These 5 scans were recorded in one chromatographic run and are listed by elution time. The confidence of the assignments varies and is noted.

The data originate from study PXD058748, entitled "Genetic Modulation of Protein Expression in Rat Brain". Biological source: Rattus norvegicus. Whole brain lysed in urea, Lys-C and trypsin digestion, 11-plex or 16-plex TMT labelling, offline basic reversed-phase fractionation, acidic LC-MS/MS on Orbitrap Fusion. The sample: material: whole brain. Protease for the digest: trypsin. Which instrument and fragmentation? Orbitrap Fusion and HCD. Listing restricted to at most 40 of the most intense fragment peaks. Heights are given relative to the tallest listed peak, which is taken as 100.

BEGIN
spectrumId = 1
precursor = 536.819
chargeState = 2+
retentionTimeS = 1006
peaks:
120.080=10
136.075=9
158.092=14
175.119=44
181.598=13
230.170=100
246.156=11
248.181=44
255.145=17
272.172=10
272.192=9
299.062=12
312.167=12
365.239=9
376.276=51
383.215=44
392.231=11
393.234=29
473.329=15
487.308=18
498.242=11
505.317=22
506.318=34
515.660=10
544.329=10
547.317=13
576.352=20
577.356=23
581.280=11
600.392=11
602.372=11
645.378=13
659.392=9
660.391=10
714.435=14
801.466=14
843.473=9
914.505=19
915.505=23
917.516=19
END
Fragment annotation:
y1-NH3+	158.09
y1+	175.12
intact tag	230.17
y2-NH3+	255.15
y2+	272.17
b4+	645.38
b6+	801.47
ID: [+229.1629]-SLQSGVPR (confidence 0.60)
Neutral mass: 1071.623 Da

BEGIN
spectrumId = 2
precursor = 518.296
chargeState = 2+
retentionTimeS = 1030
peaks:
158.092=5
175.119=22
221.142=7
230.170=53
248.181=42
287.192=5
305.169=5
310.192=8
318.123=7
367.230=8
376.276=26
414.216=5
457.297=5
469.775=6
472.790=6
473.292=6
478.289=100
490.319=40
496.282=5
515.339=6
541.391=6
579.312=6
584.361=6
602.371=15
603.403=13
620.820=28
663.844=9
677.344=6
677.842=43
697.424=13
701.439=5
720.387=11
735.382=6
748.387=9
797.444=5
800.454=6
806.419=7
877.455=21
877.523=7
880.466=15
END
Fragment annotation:
y1-NH3+	158.09
y1+	175.12
intact tag	230.17
y2-NH3+	318.12
b3+	515.34
b4-H2O+	584.36
b4+	602.37
b5+	701.44
y6+	735.38
ID: [+229.1629]-ATISVC[+57.0215]R (confidence 0.90)
Monoisotopic mass: 1034.5746 Da
Explained intensity: 21%
Neutral mass: 1034.577 Da

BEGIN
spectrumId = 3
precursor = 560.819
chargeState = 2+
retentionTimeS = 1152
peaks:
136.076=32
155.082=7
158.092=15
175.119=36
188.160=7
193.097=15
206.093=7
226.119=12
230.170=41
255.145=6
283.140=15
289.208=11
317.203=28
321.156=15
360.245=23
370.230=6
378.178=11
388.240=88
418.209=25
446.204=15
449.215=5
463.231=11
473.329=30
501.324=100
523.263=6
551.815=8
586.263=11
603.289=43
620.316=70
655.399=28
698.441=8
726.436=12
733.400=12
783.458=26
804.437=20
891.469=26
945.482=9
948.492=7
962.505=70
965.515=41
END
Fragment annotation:
imm(Y)	136.08
y1-NH3+	158.09
y1+	175.12
intact tag	230.17
y2-NH3+	321.16
a2+	360.25
b2-H2O+	370.23
y3-NH3+	378.18
b2+	388.24
parent-H2O++	551.82
a6+	698.44
b6+	726.44
y7+	733.40
b7+	783.46
ID: [+229.1629]-GTAAVPGYR (confidence 0.60)
Neutral mass: 1119.623 Da

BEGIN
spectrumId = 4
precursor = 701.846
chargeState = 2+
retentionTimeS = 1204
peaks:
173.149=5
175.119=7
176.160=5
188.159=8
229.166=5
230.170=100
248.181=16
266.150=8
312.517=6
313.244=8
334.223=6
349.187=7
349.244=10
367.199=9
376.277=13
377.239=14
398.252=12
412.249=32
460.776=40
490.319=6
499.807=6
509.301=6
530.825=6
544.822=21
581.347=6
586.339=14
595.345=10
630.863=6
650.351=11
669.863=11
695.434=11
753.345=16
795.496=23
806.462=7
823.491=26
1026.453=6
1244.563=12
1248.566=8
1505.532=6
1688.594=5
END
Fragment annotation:
intact tag	230.17
a1+	349.24
y1+	376.28
b1+	377.24
y2+	490.32
y3+	650.35
b4+	753.35
y6+	1026.45
ID: [+229.1629]-FTC[+57.0215]DC[+57.0215]NK[+229.1629] (confidence 0.65)
Neutral mass: 1401.677 Da

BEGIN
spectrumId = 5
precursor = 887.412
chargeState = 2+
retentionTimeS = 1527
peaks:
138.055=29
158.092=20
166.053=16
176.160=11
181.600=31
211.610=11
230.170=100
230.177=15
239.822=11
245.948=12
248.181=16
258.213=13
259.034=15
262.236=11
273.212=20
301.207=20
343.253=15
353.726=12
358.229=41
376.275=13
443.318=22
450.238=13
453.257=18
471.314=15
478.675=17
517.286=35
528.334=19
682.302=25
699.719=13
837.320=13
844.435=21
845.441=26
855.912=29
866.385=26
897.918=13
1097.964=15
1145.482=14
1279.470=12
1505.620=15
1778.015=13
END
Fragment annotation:
y1-NH3+	158.09
intact tag	230.17
a1+	273.21
b1+	301.21
b2+	358.23
a3+	443.32
b3+	471.31
b4+	528.33
y6+	682.30
b8+	844.44
y8-CH4SO+	866.39
ID: [+229.1629]-AGLGSGGDM[+15.9949]TMSMTGR (confidence 0.65); or [+229.1629]-AGLGSGGDMTMSM[+15.9949]TGR (confidence 0.10); or [+229.1629]-AGLGSGGDMTM[+15.9949]SMTGR (confidence 0.10)
From protein: Coiled-coil domain containing 9 (Ccdc9, M0RA86)
Protein positions: 230-245
Neutral mass: 1772.809 Da